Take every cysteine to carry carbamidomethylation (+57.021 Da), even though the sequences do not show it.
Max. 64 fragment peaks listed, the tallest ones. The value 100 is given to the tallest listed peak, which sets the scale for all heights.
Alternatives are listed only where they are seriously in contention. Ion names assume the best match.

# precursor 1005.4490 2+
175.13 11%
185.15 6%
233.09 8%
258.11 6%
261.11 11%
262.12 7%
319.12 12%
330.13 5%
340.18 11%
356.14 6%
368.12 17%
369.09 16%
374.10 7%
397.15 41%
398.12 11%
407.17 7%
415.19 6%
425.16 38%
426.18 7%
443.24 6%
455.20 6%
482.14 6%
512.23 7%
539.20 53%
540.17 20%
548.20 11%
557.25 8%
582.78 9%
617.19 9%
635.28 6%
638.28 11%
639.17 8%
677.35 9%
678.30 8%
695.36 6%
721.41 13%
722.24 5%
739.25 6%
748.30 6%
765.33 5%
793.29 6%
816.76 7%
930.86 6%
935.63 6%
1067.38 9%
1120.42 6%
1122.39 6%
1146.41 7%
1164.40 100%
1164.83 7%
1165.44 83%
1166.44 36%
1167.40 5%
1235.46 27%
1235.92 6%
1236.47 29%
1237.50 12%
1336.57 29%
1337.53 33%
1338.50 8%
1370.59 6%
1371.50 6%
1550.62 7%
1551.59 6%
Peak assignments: no assignments
Match: unassigned

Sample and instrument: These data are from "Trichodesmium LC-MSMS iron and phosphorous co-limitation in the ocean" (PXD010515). The material is from Trichodesmium erythraeum IMS101. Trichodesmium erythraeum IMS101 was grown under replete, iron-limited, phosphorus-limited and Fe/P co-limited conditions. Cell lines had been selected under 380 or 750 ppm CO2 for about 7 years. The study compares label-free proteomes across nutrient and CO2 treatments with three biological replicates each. Conditions of this sample: strain: IMS101. The protease used was trypsin. Acquisition was done on Orbitrap Fusion. Expect fragment mass errors of up to 0.5 m/z.